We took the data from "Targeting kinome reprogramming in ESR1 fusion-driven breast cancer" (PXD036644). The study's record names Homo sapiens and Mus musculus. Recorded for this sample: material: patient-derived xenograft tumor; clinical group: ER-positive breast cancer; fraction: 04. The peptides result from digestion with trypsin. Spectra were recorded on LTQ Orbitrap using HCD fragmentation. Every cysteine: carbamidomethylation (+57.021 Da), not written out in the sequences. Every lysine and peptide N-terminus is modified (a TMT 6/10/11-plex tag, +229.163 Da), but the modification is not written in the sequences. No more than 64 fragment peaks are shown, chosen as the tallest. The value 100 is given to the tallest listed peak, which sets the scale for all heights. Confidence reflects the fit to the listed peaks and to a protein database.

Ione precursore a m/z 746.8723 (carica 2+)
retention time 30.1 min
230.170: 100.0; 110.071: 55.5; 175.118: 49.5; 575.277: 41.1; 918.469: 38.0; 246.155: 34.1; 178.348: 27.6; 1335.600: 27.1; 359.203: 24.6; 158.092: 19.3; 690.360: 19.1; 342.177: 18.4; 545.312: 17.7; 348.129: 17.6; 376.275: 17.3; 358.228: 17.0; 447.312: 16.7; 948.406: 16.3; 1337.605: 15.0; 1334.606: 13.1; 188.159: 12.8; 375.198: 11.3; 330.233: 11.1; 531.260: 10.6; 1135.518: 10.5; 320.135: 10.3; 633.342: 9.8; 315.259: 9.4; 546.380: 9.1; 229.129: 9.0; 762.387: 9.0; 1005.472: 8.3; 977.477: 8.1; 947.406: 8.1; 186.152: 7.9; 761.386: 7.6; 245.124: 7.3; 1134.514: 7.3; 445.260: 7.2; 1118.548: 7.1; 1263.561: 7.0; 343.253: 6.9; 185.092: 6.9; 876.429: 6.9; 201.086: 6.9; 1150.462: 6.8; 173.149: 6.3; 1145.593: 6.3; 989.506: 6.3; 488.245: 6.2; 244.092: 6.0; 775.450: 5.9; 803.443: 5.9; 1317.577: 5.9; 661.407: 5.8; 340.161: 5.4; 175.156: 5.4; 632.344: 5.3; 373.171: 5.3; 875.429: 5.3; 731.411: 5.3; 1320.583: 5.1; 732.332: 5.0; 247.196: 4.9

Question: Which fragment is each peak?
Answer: 175.118 y1 +R, 246.155 y2 +A, 375.198 y3 +E, 575.277 y5 +AE, 1135.518 y11, 358.228 b1 +Q, 445.260 b2 +S, 633.342 b4 +TS, 690.360 b5 +G, 803.443 b6 +L, 918.469 b7 +D, 989.506 b8 +A, 1118.548 b9 +E, 158.092 y1-NH3, 229.129 y2-NH3, 330.233 a1, 775.450 a6, 373.171 int. SGLD, 230.170 intact tag

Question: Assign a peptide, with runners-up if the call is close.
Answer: {"QSTSGLDAEEAR": "very strong"}

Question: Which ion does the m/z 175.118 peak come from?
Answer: The peak at m/z 175.118 is y1: the last residue (R), charge 1+.

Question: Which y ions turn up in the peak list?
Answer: y1, y2, y3, y5 and y11.

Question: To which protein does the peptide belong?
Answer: Microtubule-actin cross-linking factor 1, isoforms 1/2/3/4 (Macf1, Q9QXZ0, Mus musculus), residues 2904 to 2915.